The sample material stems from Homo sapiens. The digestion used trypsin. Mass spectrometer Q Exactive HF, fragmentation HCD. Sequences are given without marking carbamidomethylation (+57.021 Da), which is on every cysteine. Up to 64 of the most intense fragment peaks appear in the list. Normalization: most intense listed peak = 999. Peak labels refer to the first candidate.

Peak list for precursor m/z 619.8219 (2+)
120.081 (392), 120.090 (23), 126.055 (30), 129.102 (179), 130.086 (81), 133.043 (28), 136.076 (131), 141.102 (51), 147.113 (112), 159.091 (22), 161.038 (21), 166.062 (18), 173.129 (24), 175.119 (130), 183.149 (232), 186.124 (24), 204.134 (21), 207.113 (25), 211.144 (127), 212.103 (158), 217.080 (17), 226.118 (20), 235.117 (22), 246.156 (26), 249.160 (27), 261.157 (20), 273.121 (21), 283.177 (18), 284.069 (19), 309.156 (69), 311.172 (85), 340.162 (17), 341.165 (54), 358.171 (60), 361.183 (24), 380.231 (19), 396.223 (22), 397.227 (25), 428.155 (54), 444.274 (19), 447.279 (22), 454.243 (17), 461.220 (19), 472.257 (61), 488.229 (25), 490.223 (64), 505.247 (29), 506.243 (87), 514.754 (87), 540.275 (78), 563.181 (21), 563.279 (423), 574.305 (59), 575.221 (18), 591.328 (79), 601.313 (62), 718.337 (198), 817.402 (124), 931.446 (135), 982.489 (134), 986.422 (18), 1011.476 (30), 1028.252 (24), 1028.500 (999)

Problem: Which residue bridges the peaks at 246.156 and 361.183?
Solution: The residue matching the gap of 115.027 is serine (S) with formylation, residue mass 115.027.

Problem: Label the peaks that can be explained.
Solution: y1 175.119 | y2 246.156 | y3 361.183 | y4 490.223 | y6 718.337 | y7 817.402 | y8 931.446 | y9 1028.500 | y9^2 514.754 | y10^2 563.279 | b2 211.144 | y9-17 1011.476 | y9-17^2 506.243 | a2 183.149 | PN internal 212.103 | PPN internal 309.156 | PNV internal 311.172

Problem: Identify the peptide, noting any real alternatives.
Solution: LPPNVVEES[Formyl]AR (0.90)